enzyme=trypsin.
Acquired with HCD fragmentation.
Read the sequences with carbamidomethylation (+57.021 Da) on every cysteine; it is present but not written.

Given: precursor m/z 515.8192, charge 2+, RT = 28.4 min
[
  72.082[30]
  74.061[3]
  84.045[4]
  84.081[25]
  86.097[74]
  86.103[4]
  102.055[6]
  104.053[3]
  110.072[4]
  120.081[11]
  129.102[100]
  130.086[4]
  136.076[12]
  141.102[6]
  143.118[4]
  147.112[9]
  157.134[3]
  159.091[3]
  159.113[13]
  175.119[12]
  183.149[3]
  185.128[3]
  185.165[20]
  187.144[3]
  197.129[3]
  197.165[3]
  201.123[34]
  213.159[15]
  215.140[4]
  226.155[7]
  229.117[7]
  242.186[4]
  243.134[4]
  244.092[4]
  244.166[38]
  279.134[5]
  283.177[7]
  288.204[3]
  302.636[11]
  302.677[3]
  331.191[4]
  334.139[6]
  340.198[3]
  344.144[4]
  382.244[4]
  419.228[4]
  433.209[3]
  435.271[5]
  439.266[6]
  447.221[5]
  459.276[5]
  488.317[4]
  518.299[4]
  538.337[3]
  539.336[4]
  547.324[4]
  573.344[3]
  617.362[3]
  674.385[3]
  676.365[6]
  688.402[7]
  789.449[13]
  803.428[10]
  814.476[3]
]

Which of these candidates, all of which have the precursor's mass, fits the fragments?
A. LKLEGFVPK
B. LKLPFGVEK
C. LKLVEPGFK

A - LKLEGFVPK. b and y ions with a match: 8 for A, 5 for B and 5 for C.

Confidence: near certain
Fragment matches:
  147.112 y1
  244.166 y2
  547.324 y5
  676.365 y6
  789.449 y7
  459.276 y8(2+)
  242.186 b2
  688.402 b6
  129.102 y1-H2O
  130.086 y1-NH3
  226.155 y2-H2O
  334.139 int(EGF)
  433.209 int(EGFV)
  447.221 int(LEGF)
  72.082 imm. V
  84.045 imm. E-H2O
  84.081 imm. K-NH3
  86.097 imm. L/I
  102.055 imm. E
  120.081 imm. F